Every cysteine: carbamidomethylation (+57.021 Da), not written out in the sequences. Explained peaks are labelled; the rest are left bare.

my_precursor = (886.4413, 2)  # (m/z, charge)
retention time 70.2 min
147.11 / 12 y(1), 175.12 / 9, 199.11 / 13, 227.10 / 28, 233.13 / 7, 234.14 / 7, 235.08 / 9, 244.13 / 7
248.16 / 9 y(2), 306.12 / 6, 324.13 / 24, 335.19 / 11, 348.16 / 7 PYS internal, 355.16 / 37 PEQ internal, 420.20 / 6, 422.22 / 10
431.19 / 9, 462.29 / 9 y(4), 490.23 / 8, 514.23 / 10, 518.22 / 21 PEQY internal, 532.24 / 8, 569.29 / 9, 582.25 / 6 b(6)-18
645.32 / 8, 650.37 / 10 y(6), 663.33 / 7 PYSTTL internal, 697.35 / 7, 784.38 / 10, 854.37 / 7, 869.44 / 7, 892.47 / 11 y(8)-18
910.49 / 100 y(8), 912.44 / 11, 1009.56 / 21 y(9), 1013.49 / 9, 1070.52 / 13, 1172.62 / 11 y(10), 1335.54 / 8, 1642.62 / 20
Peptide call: SGTPEQYVPYSTTLTK - 0.90
Molecular formula: C79H122N18O28
Precursor mass error: +0.3 ppm
Protein match: NADH dehydrogenase [ubiquinone] 1 alpha subcomplex subunit 12 (g.12778, A0A1B6FMS2)
Protein positions: 118-133
Neutral mass: 1770.868 Da
Order taken from the database: S1-Q6, P9-Y10, S11-T12, T13-L14

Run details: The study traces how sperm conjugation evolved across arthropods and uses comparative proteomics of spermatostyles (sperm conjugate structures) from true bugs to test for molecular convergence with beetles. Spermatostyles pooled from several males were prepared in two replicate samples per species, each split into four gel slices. Experimental condition: organism: Cuerna striata; material: spermatostyles (pooled from several males); extract: SDS-PAGE gel slice, in-gel tryptic digest; fraction: gel slice 4. The proteins were cleaved with trypsin. Run on Orbitrap Fusion Lumos.